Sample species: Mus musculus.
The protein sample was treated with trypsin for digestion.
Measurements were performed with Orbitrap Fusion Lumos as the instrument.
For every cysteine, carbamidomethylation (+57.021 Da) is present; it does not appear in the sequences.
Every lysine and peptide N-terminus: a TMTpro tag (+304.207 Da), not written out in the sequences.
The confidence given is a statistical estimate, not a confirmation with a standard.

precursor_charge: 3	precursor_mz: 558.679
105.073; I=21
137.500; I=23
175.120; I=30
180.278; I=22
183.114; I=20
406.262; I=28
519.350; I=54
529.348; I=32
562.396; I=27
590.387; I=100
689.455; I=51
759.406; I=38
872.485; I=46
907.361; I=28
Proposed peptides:
* TIAVLLDDILQR	99%
Chemical formula: C69[13C]7H133N17[15N]2O22 | Theoretical neutral mass: 1673.0048 Da | Bonds covered: 8 of 11 | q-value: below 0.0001 | Protein: Coiled-coil domain-containing protein 126 (Ccdc126, Q8BIS8) | Residues: 85-96 | Organism: Mus musculus | Neutral mass: 1673.015 Da
Fragment matches:
m/z 175.120: y1
m/z 529.348: y4
m/z 759.406: y6
m/z 872.485: y7
m/z 406.262: b1
m/z 519.350: b2
m/z 590.387: b3
m/z 689.455: b4
m/z 562.396: a3